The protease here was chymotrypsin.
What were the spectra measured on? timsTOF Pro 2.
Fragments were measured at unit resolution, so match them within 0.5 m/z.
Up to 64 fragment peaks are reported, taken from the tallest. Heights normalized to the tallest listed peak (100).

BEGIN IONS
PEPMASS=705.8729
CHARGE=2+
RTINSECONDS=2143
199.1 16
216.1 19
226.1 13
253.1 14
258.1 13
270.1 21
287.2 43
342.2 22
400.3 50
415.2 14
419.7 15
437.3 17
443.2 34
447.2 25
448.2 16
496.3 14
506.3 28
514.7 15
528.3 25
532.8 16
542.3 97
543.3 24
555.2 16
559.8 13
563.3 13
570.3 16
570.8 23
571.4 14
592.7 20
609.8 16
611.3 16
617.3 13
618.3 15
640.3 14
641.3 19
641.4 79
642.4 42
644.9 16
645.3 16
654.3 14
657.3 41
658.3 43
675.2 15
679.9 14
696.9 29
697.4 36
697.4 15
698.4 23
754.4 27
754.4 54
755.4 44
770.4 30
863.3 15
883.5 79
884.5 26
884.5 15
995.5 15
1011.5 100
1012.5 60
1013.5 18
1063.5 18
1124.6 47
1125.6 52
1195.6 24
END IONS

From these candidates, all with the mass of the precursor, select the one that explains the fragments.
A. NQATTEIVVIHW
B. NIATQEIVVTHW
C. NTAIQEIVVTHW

Final answer: C, NTAIQEIVVTHW. Count the b and y ions that match: 4 for A, 13 for B and 16 for C.

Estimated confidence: firm, 99%
Peaks accounted for: 199.1 -> b2-NH3; 216.1 -> b2; 270.1 -> b3-NH3; 287.2 -> b3; 342.2 -> y2; 400.3 -> b4; 443.2 -> y3; 506.3 -> y8++; 528.3 -> b5; 542.3 -> y4; 543.3 -> y4 isotope; 640.3 -> b6-NH3; 641.4 -> y5; 642.4 -> y5 isotope; 657.3 -> b6; 696.9 -> prec-H2O++; 754.4 -> y6; 770.4 -> b7; 883.5 -> y7; 884.5 -> y7 isotope; 1011.5 -> y8; 1012.5 -> y8 isotope; 1124.6 -> y9; 1195.6 -> y10